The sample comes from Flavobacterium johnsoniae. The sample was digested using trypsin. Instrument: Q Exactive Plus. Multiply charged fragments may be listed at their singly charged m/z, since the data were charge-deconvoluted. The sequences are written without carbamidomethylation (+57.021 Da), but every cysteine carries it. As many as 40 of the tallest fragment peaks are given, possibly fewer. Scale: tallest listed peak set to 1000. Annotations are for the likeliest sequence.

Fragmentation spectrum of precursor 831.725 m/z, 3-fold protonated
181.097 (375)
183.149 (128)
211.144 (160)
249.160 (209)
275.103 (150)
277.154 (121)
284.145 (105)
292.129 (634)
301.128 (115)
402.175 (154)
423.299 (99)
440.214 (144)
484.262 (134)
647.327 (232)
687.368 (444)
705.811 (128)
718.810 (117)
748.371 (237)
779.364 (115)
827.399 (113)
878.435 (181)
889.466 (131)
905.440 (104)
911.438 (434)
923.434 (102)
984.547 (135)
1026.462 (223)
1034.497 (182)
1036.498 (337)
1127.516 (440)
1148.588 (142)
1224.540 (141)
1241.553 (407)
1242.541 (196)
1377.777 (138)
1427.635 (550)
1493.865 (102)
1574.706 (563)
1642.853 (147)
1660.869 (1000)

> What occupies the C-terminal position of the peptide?
Arginine [R].

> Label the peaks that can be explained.
y4 at 484.26, y5 at 647.33, y6 at 748.37, y7 at 911.44, y8 at 1026.46, y9 at 1127.52, y10 at 1241.55, y11 at 1427.64, y12 at 1574.71, b2 at 292.13, y10-NH3 at 1224.54, y11-NH3^2 at 705.81, b2-NH3 at 275.10, internal NW at 301.13, internal TNW at 402.18

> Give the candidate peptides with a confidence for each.
YQLTNWLFWNTDYTYTHAR
How sure: 99%

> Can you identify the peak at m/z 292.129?
Peak m/z 292.129 -> b2: the first 2 residues (YQ), charge 1+.